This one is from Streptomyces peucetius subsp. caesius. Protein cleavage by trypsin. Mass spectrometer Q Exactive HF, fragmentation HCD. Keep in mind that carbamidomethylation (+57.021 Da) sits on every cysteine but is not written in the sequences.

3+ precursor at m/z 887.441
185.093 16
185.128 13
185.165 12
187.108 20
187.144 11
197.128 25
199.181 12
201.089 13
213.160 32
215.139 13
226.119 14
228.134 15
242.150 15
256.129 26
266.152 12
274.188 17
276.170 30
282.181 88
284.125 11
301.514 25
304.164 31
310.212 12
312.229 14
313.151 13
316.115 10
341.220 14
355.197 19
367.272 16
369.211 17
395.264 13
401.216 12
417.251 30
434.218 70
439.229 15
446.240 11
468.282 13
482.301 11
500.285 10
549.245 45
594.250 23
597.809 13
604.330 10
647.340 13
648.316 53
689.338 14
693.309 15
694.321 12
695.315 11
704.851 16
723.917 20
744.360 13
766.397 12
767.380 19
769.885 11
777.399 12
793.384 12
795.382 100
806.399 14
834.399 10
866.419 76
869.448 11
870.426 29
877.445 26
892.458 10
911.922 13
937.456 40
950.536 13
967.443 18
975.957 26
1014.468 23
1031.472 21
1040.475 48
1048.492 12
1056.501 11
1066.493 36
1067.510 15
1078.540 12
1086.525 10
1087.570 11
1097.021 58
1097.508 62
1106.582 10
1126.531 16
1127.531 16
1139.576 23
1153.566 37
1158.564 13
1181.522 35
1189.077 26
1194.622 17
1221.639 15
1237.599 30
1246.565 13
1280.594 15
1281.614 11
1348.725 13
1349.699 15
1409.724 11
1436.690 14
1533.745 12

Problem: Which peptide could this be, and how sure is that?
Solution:
#1 VSPALLEQAERGEVDEAAFVDCVR (prob. 99%)

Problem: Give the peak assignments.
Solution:
* 274.188 = y(2)
* 434.218 = y(3)
* 549.245 = y(4)
* 648.316 = y(5)
* 795.382 = y(6)
* 866.419 = y(7)
* 937.456 = y(8)
* 1066.493 = y(9)
* 1181.522 = y(10)
* 1280.594 = y(11)
* 911.922 = y(16)^2+
* 975.957 = y(17)^2+
* 1040.475 = y(18)^2+
* 1097.021 = y(19)^2+
* 1153.566 = y(20)^2+
* 1189.077 = y(21)^2+
* 1237.599 = y(22)^2+
* 187.108 = b(2)
* 355.197 = b(4)
* 468.282 = b(5)
* 1048.492 = y(9)-H2O
* 967.443 = y(17)-NH3^2+
* 1031.472 = y(18)-H2O^2+
* 266.152 = b(3)-H2O
* 256.129 = SPA internal
* 282.181 = PAL internal
* 316.115 = DEA internal
* 369.211 = SPAL internal
* 395.264 = PALL internal

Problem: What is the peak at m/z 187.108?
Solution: The peak at m/z 187.108 is assigned to b(2), which represents the first 2 residues (VS), charge 1+.

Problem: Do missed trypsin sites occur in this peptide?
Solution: n = 1; after R11.